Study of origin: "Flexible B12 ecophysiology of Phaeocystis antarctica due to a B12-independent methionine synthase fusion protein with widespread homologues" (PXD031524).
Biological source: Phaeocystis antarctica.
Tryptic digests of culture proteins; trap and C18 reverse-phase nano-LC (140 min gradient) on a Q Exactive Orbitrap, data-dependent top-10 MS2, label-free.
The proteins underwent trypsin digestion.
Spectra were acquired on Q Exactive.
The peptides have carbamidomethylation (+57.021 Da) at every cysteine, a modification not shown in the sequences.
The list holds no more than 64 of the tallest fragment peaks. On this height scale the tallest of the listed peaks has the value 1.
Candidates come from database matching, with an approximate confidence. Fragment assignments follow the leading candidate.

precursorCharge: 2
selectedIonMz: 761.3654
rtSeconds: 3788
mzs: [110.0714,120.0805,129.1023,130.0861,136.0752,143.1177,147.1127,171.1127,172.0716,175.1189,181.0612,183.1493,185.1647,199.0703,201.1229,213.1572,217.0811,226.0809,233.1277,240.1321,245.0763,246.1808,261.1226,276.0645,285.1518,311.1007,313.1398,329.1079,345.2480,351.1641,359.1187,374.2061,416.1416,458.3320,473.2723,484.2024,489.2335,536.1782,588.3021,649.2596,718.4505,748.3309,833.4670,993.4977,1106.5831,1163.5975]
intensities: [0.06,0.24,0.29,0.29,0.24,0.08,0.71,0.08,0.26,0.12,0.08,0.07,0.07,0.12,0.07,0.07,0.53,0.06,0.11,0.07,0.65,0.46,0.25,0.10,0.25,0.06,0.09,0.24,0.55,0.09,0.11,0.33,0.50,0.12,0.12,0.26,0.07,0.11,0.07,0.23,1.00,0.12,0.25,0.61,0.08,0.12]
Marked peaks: 147.1127 = y1 +K | 246.1808 = y2 +V | 345.2480 = y3 +V | 458.3320 = y4 +I | 718.4505 = y6 +PY | 833.4670 = y7 +D | 993.4977 = y8 +C | 1106.5831 = y9 +L | 1163.5975 = y10 +G | 245.0763 = b2 +DE | 359.1187 = b3 +N | 416.1416 = b4 +G | 129.1023 = y1-H2O | 130.0861 = y1-NH3 | 217.0811 = a2 | 143.1177 = int. GL-CO | 171.1127 = int. GL | 172.0716 = int. NG | 185.1647 = int. IV-CO | 213.1572 = int. IV | 233.1277 = int. PY-CO | 261.1226 = int. PY | 276.0645 = int. CD | 374.2061 = int. PYI | 473.2723 = int. PYIV | 489.2335 = int. DPYI | 536.1782 = int. CDPY | 136.0752 = imm. Y
Possible identities: {"DENGLCDPYIVVK": "99%"}
Modified residues: only the fixed ones; Molecular formula: C66H104N16O23S; Mass error: -1.2 ppm; Share of listed intensity explained: 78%; Backbone bonds with an ion: 10 of 12; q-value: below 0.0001; Precursor neutral mass: 1520.716 Da; Order not shown by the fragments: D1-E2, P8-Y9